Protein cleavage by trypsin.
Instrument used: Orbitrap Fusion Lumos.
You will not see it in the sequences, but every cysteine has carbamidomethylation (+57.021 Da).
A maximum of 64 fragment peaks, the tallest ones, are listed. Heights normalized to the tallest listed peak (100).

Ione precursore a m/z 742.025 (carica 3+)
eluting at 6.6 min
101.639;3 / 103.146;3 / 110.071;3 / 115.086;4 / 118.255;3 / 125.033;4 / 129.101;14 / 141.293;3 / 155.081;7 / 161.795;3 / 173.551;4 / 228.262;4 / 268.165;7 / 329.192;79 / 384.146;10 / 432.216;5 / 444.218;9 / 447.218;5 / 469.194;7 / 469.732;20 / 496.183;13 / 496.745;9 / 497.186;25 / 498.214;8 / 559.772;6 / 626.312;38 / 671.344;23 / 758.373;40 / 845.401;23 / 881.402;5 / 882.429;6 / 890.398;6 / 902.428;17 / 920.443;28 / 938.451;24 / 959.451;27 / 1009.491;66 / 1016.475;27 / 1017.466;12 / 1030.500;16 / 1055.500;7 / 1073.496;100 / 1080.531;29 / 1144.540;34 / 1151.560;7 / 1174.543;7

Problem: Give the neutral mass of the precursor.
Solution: The m/z less the proton mass (1.00728), all multiplied by 3, is 2223.053 Da.

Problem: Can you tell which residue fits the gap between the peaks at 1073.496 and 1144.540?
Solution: The gap is 71.044, which matches alanine (A), residue mass 71.037.

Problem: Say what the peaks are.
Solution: y(3) 329.19 | y(4) 444.22 | y(7) 671.34 | y(8) 758.37 | y(9) 845.40 | y(10) 902.43 | y(11) 959.45 | y(12) 1016.48 | y(13) 1073.50 | y(14) 1144.54 | b(6) 626.31 | b(10) 938.45 | b(10)++ 469.73 | b(11) 1009.49 | b(12) 1080.53 | b(13) 1151.56 | y(13)-H2O 1055.50 | b(9)-H2O++ 432.22 | b(10)-H2O 920.44 | int PG 155.08 | int PDLGD 498.21

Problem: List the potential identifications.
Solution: KPDLGDPGTGAAAGGGGSSGGLDGPR [99%]

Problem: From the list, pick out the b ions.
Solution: b6, b10, b11, b12 and b13.

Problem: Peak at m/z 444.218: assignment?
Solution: m/z: 444.218 | Ion: y(4) | Description: the last 4 residues (DGPR), charge 1+

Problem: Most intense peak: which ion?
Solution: The peak at m/z 1073.496 comes from y(13), that is, the last 13 residues (GGGGSSGGLDGPR), charge 1+.

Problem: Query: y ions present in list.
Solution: y3, y4, y7, y8, y9, y10, y11, y12, y13 and y14.